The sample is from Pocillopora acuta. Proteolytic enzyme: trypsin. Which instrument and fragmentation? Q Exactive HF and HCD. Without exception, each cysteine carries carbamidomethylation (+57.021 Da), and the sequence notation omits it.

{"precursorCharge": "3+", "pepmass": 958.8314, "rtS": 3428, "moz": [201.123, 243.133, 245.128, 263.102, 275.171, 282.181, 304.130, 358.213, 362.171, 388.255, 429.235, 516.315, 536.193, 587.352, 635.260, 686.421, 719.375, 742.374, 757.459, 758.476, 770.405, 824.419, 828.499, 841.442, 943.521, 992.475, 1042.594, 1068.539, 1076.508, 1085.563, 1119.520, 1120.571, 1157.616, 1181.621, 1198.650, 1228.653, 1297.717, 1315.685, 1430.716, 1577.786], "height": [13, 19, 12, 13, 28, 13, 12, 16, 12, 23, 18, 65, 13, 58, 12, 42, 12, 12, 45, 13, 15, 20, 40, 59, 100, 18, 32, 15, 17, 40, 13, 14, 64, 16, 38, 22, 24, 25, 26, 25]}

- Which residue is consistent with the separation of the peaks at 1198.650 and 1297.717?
  Observed 99.067, residue mass 99.068, matched to valine (V).

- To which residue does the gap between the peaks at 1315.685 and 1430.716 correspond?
  Difference 115.031, in line with aspartate (D) (residue mass 115.027).

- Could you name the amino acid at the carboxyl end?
  K (lysine).

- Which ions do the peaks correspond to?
  y3 = 275.171; y4 = 388.255; y6 = 516.315; y7 = 587.352; y8 = 686.421; y9 = 757.459; y10 = 828.499; y11 = 943.521; y12 = 1042.594; y13 = 1157.616; y14 = 1228.653; y15 = 1315.685; y16 = 1430.716; y17 = 1577.786; b4 = 429.235; b8 = 770.405; b9 = 841.442; b11 = 1085.563; b12 = 1198.650; b13 = 1297.717; y2-17 = 201.123; b3-18 = 282.181; b9-17 = 824.419; b11-17 = 1068.539; b12-17 = 1181.621; internal-LE = 243.133; internal-PF = 245.128; internal-FD = 263.102; internal-PFI = 358.213; internal-VFD = 362.171; internal-PFIVFD = 719.375

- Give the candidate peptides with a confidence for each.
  {"VSLELGGNAPFIVFDSADVDAAVAGALGAK": "99%"}

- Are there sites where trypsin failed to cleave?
  It has none.